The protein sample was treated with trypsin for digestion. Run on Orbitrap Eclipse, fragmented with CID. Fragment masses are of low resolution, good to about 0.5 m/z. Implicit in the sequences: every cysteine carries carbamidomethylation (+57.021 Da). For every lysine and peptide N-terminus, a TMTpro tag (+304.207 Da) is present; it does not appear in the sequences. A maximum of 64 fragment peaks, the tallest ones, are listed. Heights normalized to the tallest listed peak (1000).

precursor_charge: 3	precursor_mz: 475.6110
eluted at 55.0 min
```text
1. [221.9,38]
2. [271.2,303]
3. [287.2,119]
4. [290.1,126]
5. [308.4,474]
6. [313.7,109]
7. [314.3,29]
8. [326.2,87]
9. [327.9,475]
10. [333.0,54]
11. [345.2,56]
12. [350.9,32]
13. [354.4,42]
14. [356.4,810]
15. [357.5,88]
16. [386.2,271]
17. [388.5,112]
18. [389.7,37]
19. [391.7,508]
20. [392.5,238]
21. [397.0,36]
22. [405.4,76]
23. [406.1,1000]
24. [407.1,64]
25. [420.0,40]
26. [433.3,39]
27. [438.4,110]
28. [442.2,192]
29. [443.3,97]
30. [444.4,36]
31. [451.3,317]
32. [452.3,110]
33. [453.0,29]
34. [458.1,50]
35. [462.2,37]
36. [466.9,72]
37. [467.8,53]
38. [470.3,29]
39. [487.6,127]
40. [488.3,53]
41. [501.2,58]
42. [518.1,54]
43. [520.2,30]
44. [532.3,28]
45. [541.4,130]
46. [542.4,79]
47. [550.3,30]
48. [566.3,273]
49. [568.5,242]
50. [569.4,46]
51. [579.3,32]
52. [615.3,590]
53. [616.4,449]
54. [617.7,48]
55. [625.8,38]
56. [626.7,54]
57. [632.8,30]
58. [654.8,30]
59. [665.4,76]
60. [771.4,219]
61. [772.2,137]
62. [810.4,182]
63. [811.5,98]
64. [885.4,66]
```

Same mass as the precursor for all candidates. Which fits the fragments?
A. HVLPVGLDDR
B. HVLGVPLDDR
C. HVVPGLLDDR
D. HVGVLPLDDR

(B)

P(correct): 0.99
Matched peaks: {"290.1": "y2", "518.1": "y4", "615.3": "y5", "308.4": "y5^2", "771.4": "y7", "386.2": "y7^2", "442.2": "b1", "541.4": "b2", "271.2": "b2^2", "327.9": "b3^2", "356.4": "b4^2", "810.4": "b5", "406.1": "b5^2", "568.5": "b8^2", "501.2": "y4-NH3", "772.2": "y7 13C", "811.5": "b5 13C"}